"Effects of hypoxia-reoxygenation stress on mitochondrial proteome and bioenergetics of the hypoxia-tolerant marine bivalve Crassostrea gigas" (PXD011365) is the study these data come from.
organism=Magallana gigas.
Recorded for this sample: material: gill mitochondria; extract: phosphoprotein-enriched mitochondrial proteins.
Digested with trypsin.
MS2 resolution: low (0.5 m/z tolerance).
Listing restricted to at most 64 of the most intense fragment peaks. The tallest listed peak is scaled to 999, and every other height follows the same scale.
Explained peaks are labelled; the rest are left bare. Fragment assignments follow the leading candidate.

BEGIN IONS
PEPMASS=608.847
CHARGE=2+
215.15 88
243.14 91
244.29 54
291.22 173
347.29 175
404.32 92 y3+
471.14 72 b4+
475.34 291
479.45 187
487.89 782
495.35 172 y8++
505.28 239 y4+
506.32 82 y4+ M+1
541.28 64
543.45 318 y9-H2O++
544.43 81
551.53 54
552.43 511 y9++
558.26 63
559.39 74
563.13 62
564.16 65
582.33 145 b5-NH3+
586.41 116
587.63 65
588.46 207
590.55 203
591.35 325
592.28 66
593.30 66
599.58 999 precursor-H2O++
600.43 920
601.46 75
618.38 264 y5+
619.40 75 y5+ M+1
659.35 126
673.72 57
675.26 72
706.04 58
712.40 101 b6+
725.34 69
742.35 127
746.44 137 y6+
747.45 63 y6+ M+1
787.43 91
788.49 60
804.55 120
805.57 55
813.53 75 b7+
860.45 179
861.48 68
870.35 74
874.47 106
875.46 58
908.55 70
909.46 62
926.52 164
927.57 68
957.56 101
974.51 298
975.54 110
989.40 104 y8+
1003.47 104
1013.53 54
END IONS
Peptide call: INKDQLTKEK 0.99
Modified residues: none
Calculated mass: 1215.6823 Da
Bond coverage: 6 of 9
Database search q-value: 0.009